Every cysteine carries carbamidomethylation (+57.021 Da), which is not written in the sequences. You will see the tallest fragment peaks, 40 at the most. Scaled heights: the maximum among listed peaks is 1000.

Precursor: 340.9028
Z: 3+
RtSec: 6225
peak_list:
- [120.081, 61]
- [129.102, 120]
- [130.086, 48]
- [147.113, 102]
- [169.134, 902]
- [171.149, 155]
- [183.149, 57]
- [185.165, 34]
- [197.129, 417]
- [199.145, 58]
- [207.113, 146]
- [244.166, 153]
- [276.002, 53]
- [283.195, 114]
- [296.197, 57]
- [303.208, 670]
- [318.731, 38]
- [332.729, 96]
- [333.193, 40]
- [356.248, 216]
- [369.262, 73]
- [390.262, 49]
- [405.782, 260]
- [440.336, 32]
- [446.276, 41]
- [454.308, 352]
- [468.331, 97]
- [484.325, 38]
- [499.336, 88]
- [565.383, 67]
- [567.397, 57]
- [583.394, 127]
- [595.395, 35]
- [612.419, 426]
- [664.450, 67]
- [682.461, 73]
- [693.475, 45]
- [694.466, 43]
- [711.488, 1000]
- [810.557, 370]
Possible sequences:
1. LPVVIRVPK (near certain, 99%)
PTMs: none; Formula: C49H89N13O10; Cleavages seen: 7 of 8; Source protein: Signal peptide peptidase-like 2A (SPPL2A, Q8TCT8); Residues the ladder does not order: R6-V7
Assignments:
  147.113 y1
  244.166 y2
  499.336 y4
  612.419 y5
  711.488 y6
  356.248 y6²⁺
  810.557 y7
  405.782 y7²⁺
  454.308 y8²⁺
  303.208 y8³⁺
  129.102 y1-H2O
  130.086 y1-NH3
  595.395 y5-NH3
  694.466 y6-NH3
  183.149 a2
  169.134 internal PV-CO
  171.149 internal VV-CO
  197.129 internal PV
  199.145 internal VV
  296.197 internal PVV
  369.262 internal VIR
  468.331 internal VVIR
  565.383 internal PVVIR
  664.450 internal PVVIRV

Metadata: The origin of the sample is Homo sapiens. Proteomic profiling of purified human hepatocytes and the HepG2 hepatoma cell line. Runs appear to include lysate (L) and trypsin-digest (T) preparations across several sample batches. Sample details: method: Q Exactive, LC-MS/MS. Protease: trypsin. Peptides were fragmented with HCD.